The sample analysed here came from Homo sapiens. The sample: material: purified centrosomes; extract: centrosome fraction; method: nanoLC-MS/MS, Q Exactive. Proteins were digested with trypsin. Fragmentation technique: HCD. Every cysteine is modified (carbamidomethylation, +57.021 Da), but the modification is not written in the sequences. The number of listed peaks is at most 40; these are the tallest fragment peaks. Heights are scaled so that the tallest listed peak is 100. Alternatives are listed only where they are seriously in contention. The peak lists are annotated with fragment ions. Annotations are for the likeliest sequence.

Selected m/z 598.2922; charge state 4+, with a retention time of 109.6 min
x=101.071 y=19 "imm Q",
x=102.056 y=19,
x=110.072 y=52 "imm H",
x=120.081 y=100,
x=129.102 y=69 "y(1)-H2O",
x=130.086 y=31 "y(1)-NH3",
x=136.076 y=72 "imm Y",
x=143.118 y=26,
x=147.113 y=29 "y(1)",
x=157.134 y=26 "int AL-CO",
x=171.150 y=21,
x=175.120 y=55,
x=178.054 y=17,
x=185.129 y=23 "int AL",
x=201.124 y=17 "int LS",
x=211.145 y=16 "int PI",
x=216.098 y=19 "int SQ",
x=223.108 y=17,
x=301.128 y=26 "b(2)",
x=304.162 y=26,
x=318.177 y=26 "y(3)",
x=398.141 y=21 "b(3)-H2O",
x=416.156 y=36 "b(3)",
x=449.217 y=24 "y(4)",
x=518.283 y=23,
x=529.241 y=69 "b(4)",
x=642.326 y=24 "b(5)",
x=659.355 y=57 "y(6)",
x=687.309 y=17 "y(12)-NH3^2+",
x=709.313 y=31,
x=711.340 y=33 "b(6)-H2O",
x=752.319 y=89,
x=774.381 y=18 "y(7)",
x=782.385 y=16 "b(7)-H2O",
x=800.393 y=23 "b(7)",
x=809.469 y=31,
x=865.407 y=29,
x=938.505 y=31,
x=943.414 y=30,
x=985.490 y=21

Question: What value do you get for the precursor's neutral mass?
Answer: 2389.140 Da, where the mass equals 4 times (m/z − 1.00728).

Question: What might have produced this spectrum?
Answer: HYDLLSALSQTSYHDPIMGNK
Assignment confidence: 0.99

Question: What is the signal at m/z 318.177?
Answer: m/z 318.177 corresponds to y(3), i.e. the last 3 residues (GNK), charge 1+.